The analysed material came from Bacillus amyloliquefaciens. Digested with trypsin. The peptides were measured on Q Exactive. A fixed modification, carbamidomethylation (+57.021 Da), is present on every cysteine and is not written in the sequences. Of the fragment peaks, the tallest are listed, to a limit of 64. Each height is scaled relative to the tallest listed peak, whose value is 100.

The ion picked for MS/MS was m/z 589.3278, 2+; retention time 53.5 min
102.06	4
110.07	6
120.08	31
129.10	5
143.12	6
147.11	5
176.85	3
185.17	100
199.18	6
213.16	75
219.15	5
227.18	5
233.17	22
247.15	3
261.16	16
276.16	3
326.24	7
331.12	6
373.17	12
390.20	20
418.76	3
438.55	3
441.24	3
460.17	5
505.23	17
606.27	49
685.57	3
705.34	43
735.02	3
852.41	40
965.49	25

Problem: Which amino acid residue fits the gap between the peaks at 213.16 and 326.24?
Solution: For a gap of 113.08, the match is leucine or isoleucine (L/I), with residue mass 113.08.

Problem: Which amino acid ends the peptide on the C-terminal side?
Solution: The residue is lysine (K).

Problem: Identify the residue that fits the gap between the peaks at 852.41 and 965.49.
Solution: The gap comes to 113.08. The residue that fits is leucine or isoleucine (L/I), residue mass 113.08.

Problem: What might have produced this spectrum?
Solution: VLLFVTDNEK
Certainty: 99%
Next best: none

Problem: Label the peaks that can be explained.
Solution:
ion	m/z
y1	147.11
y2	276.16
y3	390.20
y4	505.23
y5	606.27
y6	705.34
y7	852.41
y8	965.49
b2	213.16
b3	326.24
y1-18	129.10
y3-17	373.17
a2	185.17
internal-LL-28	199.18
internal-FV-28	219.15
internal-LL	227.18
internal-LF-28	233.17
internal-FV	247.15
internal-LF	261.16
internal-TDN	331.12
internal-TDNE	460.17
Imm-E	102.06
Imm-F	120.08